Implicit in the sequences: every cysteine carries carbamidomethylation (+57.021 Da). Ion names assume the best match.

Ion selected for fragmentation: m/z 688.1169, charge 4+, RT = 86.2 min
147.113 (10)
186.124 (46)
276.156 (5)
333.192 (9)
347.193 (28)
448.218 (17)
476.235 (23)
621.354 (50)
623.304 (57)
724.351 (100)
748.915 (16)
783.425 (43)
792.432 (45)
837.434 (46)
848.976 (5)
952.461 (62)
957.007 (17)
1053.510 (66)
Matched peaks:
y1	147.113
b2	186.124
y2	276.156
b3	333.192
y3	347.193
b4	448.218
y4	476.235
b12²⁺	621.354
y5	623.304
y6	724.351
b15²⁺	748.915
b16-H2O²⁺	783.425
b16²⁺	792.432
y7	837.434
b17²⁺	848.976
y8	952.461
b19²⁺	957.007
y9	1053.510
Suggested sequence: GKFDGLAVRVPTPTGSLTDLTFQ[Deamidated]AEK (very strong, 99%)
Chemical formula: C123H197N31O40 | Precursor neutral mass: 2748.438 Da | Order not shown by the fragments: G1-K2, G5-T12, P13-G15

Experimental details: Protease for the digest: trypsin. The experiment used Q Exactive as its mass spectrometer.